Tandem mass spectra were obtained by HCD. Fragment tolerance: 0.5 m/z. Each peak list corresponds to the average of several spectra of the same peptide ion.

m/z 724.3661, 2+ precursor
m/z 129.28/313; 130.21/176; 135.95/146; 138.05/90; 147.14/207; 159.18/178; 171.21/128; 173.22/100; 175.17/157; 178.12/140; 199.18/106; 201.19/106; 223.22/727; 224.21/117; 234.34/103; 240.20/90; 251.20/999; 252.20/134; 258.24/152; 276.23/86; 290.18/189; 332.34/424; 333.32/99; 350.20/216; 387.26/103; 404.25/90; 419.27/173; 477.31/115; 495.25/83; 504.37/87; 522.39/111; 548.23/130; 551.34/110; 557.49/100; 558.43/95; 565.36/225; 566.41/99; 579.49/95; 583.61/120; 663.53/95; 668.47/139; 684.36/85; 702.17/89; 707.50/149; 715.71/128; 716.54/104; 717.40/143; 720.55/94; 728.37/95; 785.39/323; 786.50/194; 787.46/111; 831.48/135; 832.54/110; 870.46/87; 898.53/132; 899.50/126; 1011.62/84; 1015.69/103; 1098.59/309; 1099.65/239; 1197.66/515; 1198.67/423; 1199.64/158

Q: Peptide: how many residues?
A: It contains 12 residues.

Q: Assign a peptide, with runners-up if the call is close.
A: HLVSLIGYC(cam)EEK
Confidence in the match: 99%
Alternatives: none found

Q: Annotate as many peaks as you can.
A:
129.28,y1-H2O
147.14,y1
223.22,a2
251.20,b2
258.24,y2-H2O
276.23,y2
332.34,b3-H2O or b6++
350.20,b3
387.26,y3-H2O
419.27,b4-H2O
522.39,a5
548.23,y4-NH3
565.36,y4
566.41,y4 isotope
663.53,b6
715.71,precursor-H2O++
720.55,b7
728.37,y5
785.39,y6
786.50,y6 isotope
898.53,y7
1011.62,y8
1098.59,y9
1099.65,y9 isotope
1197.66,y10
1198.67,y10 isotope